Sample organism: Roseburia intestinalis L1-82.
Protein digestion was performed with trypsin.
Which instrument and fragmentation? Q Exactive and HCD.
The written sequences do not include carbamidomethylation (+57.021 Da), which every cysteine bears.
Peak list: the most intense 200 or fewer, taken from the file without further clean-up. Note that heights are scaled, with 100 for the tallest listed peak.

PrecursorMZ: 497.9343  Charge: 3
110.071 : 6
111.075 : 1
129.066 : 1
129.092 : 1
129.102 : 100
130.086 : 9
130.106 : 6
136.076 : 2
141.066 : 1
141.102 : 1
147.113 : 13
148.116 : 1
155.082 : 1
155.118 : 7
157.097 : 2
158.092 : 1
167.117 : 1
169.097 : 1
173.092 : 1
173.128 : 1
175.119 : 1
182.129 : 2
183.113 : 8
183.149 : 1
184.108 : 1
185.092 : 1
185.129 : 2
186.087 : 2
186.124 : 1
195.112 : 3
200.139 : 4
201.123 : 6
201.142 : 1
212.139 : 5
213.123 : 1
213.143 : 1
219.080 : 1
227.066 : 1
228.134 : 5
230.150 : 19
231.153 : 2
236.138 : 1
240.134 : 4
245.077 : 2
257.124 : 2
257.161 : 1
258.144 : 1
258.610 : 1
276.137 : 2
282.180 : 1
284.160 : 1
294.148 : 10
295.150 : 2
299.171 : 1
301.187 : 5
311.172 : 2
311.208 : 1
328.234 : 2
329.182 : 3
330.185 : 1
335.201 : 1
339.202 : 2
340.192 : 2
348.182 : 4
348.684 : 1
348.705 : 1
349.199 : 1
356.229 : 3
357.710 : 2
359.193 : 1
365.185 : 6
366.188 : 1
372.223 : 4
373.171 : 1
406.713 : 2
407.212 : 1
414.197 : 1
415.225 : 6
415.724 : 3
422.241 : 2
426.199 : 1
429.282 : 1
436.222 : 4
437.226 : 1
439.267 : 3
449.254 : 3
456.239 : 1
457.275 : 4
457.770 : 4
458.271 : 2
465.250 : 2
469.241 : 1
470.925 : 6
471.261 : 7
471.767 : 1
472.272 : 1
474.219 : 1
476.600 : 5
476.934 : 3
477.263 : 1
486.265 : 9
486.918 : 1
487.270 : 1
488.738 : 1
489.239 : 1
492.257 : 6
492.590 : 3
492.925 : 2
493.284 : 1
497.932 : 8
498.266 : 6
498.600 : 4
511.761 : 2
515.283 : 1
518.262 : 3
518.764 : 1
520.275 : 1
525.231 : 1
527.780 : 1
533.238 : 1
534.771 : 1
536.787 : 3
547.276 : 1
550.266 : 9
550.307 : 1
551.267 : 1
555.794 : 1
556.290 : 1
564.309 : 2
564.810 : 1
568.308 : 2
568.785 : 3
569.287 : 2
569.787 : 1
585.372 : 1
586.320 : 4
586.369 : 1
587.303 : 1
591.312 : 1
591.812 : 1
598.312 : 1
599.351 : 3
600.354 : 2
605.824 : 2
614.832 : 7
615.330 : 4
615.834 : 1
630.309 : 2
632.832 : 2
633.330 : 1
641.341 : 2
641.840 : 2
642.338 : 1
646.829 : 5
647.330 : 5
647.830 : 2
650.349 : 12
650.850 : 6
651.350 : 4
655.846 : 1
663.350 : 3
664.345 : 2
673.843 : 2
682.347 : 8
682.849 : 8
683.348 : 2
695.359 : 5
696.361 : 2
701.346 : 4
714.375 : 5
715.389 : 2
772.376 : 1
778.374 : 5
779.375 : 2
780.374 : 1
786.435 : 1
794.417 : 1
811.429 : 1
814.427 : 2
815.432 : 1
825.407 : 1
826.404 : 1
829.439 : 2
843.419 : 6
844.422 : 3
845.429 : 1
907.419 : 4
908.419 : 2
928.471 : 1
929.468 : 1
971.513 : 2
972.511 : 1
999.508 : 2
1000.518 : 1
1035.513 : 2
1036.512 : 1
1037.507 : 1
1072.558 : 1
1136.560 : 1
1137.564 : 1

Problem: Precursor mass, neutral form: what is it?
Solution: 1490.781 Da, i.e. (m/z − 1.00728) × 3.

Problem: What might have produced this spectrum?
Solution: KAGVTKEDINAAM(ox)K (99%)

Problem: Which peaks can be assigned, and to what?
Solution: {"129.102": "y1-H2O", "230.150": "y2-CH4SO", "147.113": "y1", "650.349": "y13-CH4SO++", "294.148": "y2", "486.265": "y5-CH4SO", "550.266": "y5", "130.086": "y1-NH3", "183.113": "b2-NH3", "497.932": "prec+++", "682.347": "y13++", "682.849": "y13++ 13C", "614.832": "y12-CH4SO++", "843.419": "y8-CH4SO", "415.225": "b8++", "650.850": "y13-CH4SO++ 13C", "498.266": "prec+++ 13C", "492.257": "prec-NH3+++", "365.185": "y3", "130.106": "y1-H2O 13C", "714.375": "y7-CH4SO", "646.829": "y12++", "228.134": "int AGV", "301.187": "y3-CH4SO", "778.374": "y7", "647.330": "y12++ 13C", "476.600": "prec-CH4SO+++", "436.222": "y4", "615.330": "y12-CH4SO++ 13C", "200.139": "b2", "457.275": "b5", "651.350": "y13-CH4SO++ 13C2", "907.419": "y8", "240.134": "b3-NH3", "498.600": "prec+++ 13C2", "372.223": "y4-CH4SO", "356.229": "b4", "329.182": "int AGVT", "492.590": "prec-NH3+++ 13C", "476.934": "prec-CH4SO+++ 13C", "663.350": "y6", "536.787": "y10-CH4SO++", "415.724": "b8++ 13C", "844.422": "y8-CH4SO 13C", "439.267": "b5-H2O", "518.262": "y9++", "568.785": "y10++", "599.351": "y6-CH4SO", "257.124": "int NAA", "908.419": "y8 13C", "647.830": "y12++ 13C2", "829.439": "b8", "1035.513": "y9", "569.287": "y10++ 13C", "182.129": "b2-H2O", "276.137": "y2-H2O", "328.234": "a4", "295.150": "y2 13C", "231.153": "y2-CH4SO 13C", "683.348": "y13++ 13C2", "971.513": "y9-CH4SO", "357.710": "b7++", "406.713": "b8-NH3++", "564.309": "b11++", "492.925": "prec-NH3+++ 13C2", "339.202": "b4-NH3", "779.375": "y7 13C", "600.354": "y6-CH4SO 13C", "437.226": "y4 13C", "585.372": "b6", "1036.512": "y9 13C", "257.161": "b3", "349.199": "b7-NH3++", "811.429": "b8-H2O", "258.144": "int GVT", "555.794": "b11-NH3++", "1072.558": "y10-CH4SO", "429.282": "a5", "972.511": "y9-CH4SO 13C", "348.705": "b7-H2O++", "407.212": "b8-NH3++ 13C", "474.219": "int TKED", "533.238": "y5-NH3", "569.787": "y10++ 13C2", "564.810": "b11++ 13C", "414.197": "int DINA", "780.374": "y7 13C2", "551.267": "y5 13C", "1136.560": "y10", "520.275": "b10-NH3++", "148.116": "y1 13C", "591.312": "b12-NH3++", "615.834": "y12-CH4SO++ 13C2", "1137.564": "y10 13C", "518.764": "y9++ 13C", "201.142": "b2 13C", "591.812": "b12-NH3++ 13C", "299.171": "int INA", "366.188": "y3 13C", "373.171": "int KED", "1037.507": "y9 13C2", "330.185": "int AGVT 13C", "487.270": "y5-CH4SO 13C", "845.429": "y8-CH4SO 13C2", "359.193": "int TKE"}

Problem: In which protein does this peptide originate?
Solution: Glyceraldehyde-3-phosphate dehydrogenase (gap, C7GDN3), residues 253 to 266.

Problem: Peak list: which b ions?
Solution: b2, b3, b4, b5, b6, b7, b8 and b11.

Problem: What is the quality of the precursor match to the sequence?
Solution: We calculate m/z 497.9327, so the error is +3.2 ppm.

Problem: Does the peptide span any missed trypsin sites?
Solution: 2 altogether: after K1 and K6.